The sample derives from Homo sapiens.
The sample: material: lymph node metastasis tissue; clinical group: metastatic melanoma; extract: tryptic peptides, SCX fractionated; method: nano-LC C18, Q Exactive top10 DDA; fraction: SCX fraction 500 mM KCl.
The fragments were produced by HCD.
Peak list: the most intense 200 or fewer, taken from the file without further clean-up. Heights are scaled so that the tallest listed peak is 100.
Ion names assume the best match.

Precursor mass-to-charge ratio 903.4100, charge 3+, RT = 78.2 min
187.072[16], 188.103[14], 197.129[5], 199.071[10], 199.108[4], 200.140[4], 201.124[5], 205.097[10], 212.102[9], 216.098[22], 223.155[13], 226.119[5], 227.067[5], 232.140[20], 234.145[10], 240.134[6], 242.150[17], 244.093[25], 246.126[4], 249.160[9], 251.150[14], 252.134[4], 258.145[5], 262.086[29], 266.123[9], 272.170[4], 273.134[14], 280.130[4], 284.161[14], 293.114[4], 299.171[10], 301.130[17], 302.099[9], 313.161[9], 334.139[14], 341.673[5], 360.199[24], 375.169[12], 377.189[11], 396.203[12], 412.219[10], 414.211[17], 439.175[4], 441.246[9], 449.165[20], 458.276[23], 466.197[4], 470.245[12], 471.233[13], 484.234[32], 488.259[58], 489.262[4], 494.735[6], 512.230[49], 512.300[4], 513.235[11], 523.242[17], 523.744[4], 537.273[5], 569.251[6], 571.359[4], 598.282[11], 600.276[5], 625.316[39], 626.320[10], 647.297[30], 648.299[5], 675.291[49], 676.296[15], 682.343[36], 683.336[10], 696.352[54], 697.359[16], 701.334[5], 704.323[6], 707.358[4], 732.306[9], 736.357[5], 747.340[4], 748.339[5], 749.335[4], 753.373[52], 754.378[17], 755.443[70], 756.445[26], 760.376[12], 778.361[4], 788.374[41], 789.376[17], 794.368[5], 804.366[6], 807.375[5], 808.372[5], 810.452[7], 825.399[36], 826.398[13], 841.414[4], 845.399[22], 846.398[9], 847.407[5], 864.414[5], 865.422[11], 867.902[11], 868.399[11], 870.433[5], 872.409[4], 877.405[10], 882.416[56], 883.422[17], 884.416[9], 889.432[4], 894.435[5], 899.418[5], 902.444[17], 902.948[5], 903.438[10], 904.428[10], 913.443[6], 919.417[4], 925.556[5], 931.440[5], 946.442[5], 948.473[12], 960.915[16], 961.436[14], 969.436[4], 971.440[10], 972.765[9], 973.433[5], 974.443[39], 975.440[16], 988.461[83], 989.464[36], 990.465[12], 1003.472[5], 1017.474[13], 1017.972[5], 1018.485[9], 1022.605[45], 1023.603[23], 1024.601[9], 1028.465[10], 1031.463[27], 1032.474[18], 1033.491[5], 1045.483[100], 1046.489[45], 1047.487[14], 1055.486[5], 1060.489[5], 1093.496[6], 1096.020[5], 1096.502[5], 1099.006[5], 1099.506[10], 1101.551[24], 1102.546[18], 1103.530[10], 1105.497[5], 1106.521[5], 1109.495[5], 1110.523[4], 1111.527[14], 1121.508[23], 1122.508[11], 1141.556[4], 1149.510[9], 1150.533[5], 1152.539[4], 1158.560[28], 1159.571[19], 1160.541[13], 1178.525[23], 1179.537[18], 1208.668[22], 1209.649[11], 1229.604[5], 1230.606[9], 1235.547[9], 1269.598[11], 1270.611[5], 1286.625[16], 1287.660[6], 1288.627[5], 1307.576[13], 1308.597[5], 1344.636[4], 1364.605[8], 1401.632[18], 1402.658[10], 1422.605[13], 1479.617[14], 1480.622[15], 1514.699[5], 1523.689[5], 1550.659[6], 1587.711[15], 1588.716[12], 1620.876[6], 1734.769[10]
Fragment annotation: 232.140 is y2, 262.086 is b2, 302.099 is int. GED, 334.139 is int. GEF, 341.673 is y6 2+, 375.169 is b3, 377.189 is y7 2+, 414.211 is int. LHY, 449.165 is int. FGED, 470.245 is int. QQGR, 471.233 is int. HYLG, 484.234 is a4, 512.230 is b4, 513.235 is b4 iso1, 523.242 is y9 2+, 523.744 is y9 2+ iso1, 647.297 is a5, 648.299 is a5 iso1, 675.291 is b5, 676.296 is b5 iso1, 682.343 is y6, 701.334 is y12 2+, 736.357 is y7-NH3, 753.373 is y7, 754.378 is y7 iso1, 760.376 is a6, 788.374 is b6, 789.376 is b6 iso1, 794.368 is y14 2+, 845.399 is b7, 846.398 is b7 iso1, 847.407 is b7 iso2, 864.414 is y8-H2O, 867.902 is y15 2+, 868.399 is y15 2+ iso1, 882.416 is y8, 883.422 is y8 iso1, 946.442 is a8, 960.915 is y17 2+, 969.436 is b16-H2O 2+, 974.443 is b8, 975.440 is b8 iso1, 1017.474 is y18 2+, 1017.972 is y18 2+ iso1, 1028.465 is y9-NH3, 1045.483 is y9, 1046.489 is y9 iso1, 1047.487 is y9 iso2, 1099.006 is y19 2+, 1099.506 is y19 2+ iso1, 1121.508 is b9, 1122.508 is b9 iso1, 1141.556 is y10-NH3, 1150.533 is a10, 1158.560 is y10, 1159.571 is y10 iso1, 1178.525 is b10, 1179.537 is b10 iso1, 1269.598 is y11-NH3, 1270.611 is y11-NH3 iso1, 1286.625 is y11, 1307.576 is b11, 1308.597 is b22-NH3 2+, 1401.632 is y12, 1422.605 is b12, 1550.659 is b13, 1587.711 is y14, 1588.716 is y14 iso1, 1734.769 is y15
Sequence: TC[Carbamidomethyl]LHYLGEFGEDQIYEAHQQGRG
Probability: 99%
Not ruled out: -
Modified residues: carbamidomethylation on C2
Chemical formula: C117H170N34O39S
Precursor mass error: -0.1 ppm
Cleavages seen: 17 of 22
Taxon: Homo sapiens
Neutral mass: 2707.208 Da
Order not fixed by the main ion series: T1-C2, H18-G21, R22-G23